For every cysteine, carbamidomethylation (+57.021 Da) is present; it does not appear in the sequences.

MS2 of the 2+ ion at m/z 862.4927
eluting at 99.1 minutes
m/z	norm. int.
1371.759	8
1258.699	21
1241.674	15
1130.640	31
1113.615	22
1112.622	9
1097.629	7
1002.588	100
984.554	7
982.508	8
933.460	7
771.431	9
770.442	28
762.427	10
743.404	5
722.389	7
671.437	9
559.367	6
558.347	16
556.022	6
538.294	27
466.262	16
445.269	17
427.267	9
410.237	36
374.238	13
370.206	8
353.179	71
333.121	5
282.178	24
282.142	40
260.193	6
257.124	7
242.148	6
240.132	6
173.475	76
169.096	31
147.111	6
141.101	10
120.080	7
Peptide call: [+42.0106]-AAPALQQPSFLLANLK (99%)
Mods: acetylation on the N-terminus
Molecular formula: C80H130N20O22
Explained intensity: 77%
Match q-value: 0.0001
Protein's organism: Labeo rohita
Peak assignments: y1 at 147.111 | y2 at 260.193 | y3 at 374.238 | y4 at 445.269 | y5 at 558.347 | y6 at 671.437 | y9 at 1002.588 | y10 at 1130.640 | y11 at 1258.699 | y14++ at 770.442 | b3 at 282.142 | b4 at 353.179 | b5 at 466.262 | y10-H2O at 1112.622 | y10-NH3 at 1113.615 | y11-NH3 at 1241.674 | internal AP-CO at 141.101 | internal AP at 169.096 | internal APA at 240.132 | internal LQ at 242.148 | internal QQ at 257.124 | internal PAL at 282.178 | internal LQQ at 370.206 | internal PALQ at 410.237 | internal PALQQ at 538.294 | immonium F at 120.080

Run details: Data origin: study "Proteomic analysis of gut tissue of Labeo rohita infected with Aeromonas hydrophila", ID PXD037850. The sample comes from Labeo rohita. SDS lysis, FASP trypsin digestion, C18 tip cleanup; 1 ug peptides on Easy-nLC 1200 with Orbitrap Fusion, 120 min gradient, DDA, label-free quantification. Sample conditions: material: intestine tissue; treatment: vehicle (PBS injection); time: 48 hours post infection. The proteins had been digested by trypsin. Fragmentation: HCD; instrument: Orbitrap Fusion.